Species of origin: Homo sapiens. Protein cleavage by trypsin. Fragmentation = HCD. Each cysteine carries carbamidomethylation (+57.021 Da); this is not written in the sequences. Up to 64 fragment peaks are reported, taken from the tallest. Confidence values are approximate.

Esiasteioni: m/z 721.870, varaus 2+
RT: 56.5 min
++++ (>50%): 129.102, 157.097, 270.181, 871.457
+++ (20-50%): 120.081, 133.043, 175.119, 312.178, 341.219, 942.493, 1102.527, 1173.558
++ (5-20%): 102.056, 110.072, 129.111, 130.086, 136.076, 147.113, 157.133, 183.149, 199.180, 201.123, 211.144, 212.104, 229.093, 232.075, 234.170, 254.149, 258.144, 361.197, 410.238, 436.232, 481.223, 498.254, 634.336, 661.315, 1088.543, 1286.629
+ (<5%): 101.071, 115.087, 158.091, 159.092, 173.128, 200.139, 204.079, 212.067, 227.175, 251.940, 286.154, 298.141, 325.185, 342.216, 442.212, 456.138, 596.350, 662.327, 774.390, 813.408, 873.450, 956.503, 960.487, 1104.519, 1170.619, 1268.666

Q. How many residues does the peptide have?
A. 11 residues.

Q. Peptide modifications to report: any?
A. Yes, namely carbamylation on the N-terminus.

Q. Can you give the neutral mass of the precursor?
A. Subtract 1.00728 from the m/z and multiply the result by 2: 1441.725 Da.

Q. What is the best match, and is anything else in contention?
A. [Carbamyl]-ILACAPLYHWR - 99%

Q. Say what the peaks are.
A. 175.119 is y1, 361.197 is y2, 498.254 is y3, 661.315 is y4, 871.457 is y6, 436.232 is y6^2, 942.493 is y7, 1102.527 is y8, 1173.558 is y9, 1286.629 is y10, 157.097 is b1, 270.181 is b2, 341.219 is b3, 158.091 is y1-NH3, 481.223 is y3-NH3, 129.102 is a1, 183.149 is PL-CO internal, 204.079 is AC-CO internal, 211.144 is PL internal, 232.075 is AC internal, 442.212 is CAPL internal, 110.072 is imm. H, 133.043 is imm. C(cam), 136.076 is imm. Y, 159.092 is imm. W

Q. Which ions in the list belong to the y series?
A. y1, y2, y3, y4, y6, y7, y8, y9 and y10.